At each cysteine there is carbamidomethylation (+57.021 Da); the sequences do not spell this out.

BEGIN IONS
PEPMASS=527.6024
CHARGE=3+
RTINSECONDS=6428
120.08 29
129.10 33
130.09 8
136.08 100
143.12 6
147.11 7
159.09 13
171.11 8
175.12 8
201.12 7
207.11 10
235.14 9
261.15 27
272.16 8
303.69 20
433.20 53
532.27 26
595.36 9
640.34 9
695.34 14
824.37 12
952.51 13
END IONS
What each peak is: 129.10 y_1-H2O | 130.09 y_1-NH3 | 136.08 imm. Y | 147.11 y_1 | 159.09 imm. W | 201.12 b_2 | 261.15 y_2 | 272.16 int(SAL) | 433.20 y_4 | 532.27 y_5 | 640.34 b_6-H2O | 695.34 y_6 | 824.37 y_7
Sequence: LSWSALVEYVGDNK - secure, 99%
Modifications: none | Calculated mass: 1579.7882 Da | Matched intensity: 74% | Protein: TcaA 4th domain-containing protein (IGS65_005415, A0AAX1JZY9)

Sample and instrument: The sample is from Streptococcus mutans serotype C. Sample details: material: cytoplasmic membrane; medium: Terleckyj defined medium; genotype: srtA deletion. Digestion enzyme: trypsin. Analysis was carried out on Q Exactive HF.